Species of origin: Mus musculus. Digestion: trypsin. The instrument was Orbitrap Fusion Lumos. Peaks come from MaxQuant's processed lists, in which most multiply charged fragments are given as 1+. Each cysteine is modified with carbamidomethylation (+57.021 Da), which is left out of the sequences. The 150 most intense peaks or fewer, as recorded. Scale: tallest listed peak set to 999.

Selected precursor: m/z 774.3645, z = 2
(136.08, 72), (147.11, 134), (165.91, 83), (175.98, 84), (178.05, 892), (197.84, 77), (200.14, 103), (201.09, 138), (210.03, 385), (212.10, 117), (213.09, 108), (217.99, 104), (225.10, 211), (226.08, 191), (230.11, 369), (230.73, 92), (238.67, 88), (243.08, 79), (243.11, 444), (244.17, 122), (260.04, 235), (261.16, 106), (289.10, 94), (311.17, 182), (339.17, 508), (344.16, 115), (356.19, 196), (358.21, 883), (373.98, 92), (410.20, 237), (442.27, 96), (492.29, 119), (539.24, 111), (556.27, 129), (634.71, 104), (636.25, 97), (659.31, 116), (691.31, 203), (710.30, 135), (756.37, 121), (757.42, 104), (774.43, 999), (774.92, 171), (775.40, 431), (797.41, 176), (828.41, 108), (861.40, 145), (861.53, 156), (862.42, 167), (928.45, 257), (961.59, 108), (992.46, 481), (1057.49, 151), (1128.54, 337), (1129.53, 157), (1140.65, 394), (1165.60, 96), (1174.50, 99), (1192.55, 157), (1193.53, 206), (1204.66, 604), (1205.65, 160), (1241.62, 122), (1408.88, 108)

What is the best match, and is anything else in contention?
QNLAEMGLAM[+15.9949]DPNK
How sure: 0.98

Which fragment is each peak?
147.11 y1, 225.10 b2-H2O, 226.08 b2-NH3, 243.11 b2, 261.16 y2, 339.17 b3-NH3, 356.19 b3, 358.21 y3, 410.20 b4-NH3, 539.24 b5-NH3, 556.27 b5, 691.31 y6, 797.41 y8-CH4SO, 861.40 y8, 928.45 b9, 992.46 y9, 1057.49 b10-H2O, 1128.54 y11-CH4SO, 1174.50 y11-H2O, 1192.55 y11, 1241.62 y12-CH4SO

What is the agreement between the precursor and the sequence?
The calculated m/z comes out at 774.3633, for an error of +1.6 ppm.

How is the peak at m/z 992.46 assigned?
The peak at m/z 992.46 belongs to y9, i.e. the last 9 residues (MGLAMDPNK), charge 1+.

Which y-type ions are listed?
y1, y2, y3, y6, y8, y9 and y11.

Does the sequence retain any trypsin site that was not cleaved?
Count: 0.